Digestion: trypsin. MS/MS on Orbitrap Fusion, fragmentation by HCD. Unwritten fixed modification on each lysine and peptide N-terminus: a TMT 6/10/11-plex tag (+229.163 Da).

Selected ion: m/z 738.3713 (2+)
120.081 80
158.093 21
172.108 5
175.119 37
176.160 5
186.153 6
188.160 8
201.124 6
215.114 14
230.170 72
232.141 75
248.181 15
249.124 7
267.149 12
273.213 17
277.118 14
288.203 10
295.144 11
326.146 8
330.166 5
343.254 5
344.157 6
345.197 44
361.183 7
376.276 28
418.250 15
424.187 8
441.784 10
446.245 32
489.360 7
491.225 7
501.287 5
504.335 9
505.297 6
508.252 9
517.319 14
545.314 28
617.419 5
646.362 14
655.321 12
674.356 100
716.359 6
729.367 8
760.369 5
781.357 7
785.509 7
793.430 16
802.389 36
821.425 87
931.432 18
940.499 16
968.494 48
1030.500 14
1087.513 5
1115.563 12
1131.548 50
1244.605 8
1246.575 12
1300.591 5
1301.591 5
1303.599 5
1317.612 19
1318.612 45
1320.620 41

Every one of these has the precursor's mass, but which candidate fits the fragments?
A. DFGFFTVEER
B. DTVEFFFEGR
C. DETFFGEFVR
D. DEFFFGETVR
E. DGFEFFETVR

B fits best. Tally of matched b and y ions: 3 for A, 17 for B, 3 for C, 3 for D and 3 for E.

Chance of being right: 0.99
Matched peaks: 175.119 is y1+ | 232.141 is y2+ | 361.183 is y3+ | 508.252 is y4+ | 655.321 is y5+ | 802.389 is y6+ | 931.432 is y7+ | 1030.500 is y8+ | 1131.548 is y9+ | 345.197 is b1+ | 446.245 is b2+ | 545.314 is b3+ | 674.356 is b4+ | 821.425 is b5+ | 968.494 is b6+ | 1115.563 is b7+ | 1244.605 is b8+ | 158.093 is y1-NH3+ | 215.114 is y2-NH3+ | 344.157 is y3-NH3+ | 491.225 is y4-NH3+ | 418.250 is a2+ | 517.319 is a3+ | 646.362 is a4+ | 793.430 is a5+ | 940.499 is a6+ | 729.367 is p-H2O++ | 201.124 is internal TV | 249.124 is internal EF-CO | 267.149 is internal FF-CO | 277.118 is internal EF | 295.144 is internal FF | 330.166 is internal TVE | 424.187 is internal EFF | 120.081 is imm F | 230.170 is tag ion